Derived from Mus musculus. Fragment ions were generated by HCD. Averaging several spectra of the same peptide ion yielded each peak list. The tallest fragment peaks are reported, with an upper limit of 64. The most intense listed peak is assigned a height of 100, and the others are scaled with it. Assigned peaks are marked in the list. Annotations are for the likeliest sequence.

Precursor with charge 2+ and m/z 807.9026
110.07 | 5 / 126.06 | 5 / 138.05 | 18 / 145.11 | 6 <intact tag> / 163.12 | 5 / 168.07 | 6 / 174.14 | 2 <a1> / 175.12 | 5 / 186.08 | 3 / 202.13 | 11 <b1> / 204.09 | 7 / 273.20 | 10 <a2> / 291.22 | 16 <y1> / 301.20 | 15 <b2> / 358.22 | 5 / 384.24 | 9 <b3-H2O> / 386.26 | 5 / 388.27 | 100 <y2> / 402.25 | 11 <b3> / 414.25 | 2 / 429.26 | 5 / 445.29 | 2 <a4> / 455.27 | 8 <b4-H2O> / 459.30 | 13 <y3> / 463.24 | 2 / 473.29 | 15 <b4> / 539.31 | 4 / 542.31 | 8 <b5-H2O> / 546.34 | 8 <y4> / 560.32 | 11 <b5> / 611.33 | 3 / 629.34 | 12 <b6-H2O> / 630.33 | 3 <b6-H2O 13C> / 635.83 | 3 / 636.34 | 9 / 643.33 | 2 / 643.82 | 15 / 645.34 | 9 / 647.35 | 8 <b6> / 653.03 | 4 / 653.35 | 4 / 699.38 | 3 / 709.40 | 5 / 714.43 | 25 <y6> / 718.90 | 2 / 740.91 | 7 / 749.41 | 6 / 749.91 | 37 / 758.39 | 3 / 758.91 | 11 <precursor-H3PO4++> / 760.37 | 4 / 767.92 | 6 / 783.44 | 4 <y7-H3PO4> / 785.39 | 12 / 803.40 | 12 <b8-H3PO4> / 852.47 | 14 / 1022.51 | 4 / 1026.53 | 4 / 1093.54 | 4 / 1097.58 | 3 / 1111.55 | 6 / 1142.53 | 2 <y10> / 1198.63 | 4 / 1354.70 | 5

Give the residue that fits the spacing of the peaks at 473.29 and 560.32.
Gap of 87.03 observed, consistent with residue mass 87.03 for serine (S).

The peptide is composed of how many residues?
Peptide length = 14 residues.

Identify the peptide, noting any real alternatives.
[iTRAQ4plex]-GVTASSSS[Phospho]PASAPK[iTRAQ4plex]
Est. probability: 0.90
Alternatives: [iTRAQ4plex]-GVTASSS[Phospho]SPASAPK[iTRAQ4plex], probability 0.05
The fragments leave the site open.